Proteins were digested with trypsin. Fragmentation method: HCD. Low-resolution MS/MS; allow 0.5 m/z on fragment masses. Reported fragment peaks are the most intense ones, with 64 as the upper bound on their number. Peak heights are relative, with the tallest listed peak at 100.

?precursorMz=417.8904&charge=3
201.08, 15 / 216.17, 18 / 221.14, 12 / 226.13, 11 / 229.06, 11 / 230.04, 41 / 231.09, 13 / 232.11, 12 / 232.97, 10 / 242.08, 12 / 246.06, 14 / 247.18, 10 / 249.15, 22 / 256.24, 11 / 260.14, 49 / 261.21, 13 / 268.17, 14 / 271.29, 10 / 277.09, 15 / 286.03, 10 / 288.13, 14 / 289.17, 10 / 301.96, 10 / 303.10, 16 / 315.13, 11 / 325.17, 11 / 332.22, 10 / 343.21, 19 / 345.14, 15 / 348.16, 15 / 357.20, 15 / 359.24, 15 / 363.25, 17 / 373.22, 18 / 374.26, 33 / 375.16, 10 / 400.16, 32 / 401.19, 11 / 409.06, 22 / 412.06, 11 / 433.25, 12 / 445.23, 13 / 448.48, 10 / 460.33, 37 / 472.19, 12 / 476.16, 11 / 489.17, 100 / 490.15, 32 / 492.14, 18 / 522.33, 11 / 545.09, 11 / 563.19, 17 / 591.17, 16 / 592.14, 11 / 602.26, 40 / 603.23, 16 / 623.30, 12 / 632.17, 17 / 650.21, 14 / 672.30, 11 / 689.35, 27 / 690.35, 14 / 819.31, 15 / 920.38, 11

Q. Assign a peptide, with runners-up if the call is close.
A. SKFEASIDNLK (99%)

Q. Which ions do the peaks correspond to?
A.
216.17: b2
260.14: y2
345.14: y6^2+ or b3-H2O
357.20: y3-NH3
363.25: b3
374.26: y3
375.16: y3 M+1
445.23: y8^2+
472.19: y4-NH3
489.17: y4
490.15: y4 M+1
492.14: b4
563.19: b5
602.26: y5
603.23: y5 M+1
650.21: b6
689.35: y6
690.35: y6 M+1

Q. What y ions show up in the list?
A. y2, y3, y4, y5, y6 and y8.

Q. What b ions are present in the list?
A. b2, b3, b4, b5 and b6.

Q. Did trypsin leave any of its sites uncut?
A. Yes: after K2 (1 in all).

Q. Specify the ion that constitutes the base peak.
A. m/z 489.17 is y4: the last 4 residues (DNLK), charge 1+.